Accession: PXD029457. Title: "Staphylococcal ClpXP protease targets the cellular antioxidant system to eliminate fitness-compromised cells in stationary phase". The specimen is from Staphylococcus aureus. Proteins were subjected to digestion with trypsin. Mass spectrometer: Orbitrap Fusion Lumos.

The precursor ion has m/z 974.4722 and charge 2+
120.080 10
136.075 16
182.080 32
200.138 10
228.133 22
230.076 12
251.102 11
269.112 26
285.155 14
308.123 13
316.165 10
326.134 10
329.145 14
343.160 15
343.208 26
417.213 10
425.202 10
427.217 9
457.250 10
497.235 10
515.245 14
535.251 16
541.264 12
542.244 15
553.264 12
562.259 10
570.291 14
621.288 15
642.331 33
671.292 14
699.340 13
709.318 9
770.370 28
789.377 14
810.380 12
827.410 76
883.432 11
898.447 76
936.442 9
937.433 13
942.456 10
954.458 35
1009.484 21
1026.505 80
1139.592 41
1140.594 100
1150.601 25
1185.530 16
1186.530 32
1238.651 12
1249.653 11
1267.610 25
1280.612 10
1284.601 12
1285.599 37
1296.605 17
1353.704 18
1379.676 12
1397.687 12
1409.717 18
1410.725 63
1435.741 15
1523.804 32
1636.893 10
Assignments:
120.080: immonium F
136.075: immonium Y
182.080: y1
251.102: y2-H2O
269.112: y2
308.123: y3-H2O
316.165: b3-H2O
326.134: y3
417.213: b4-H2O
425.202: y4
535.251: y5-H2O
553.264: y5
709.318: b6-H2O
936.442: b8-H2O
937.433: b8-NH3
954.458: b8
1296.605: b11
Possible peptides:
  FSVTYENLINDVQVGSY (90%)
Molecular formula: C88H130N20O30
Calculated monoisotopic mass: 1946.9262 Da
Error: +1.9 ppm
Intensity explained: 19%
Backbone bonds with an ion: 7 of 16
From protein: Pyruvate kinase (pyk, Q99TG5)
Position in protein: 104-120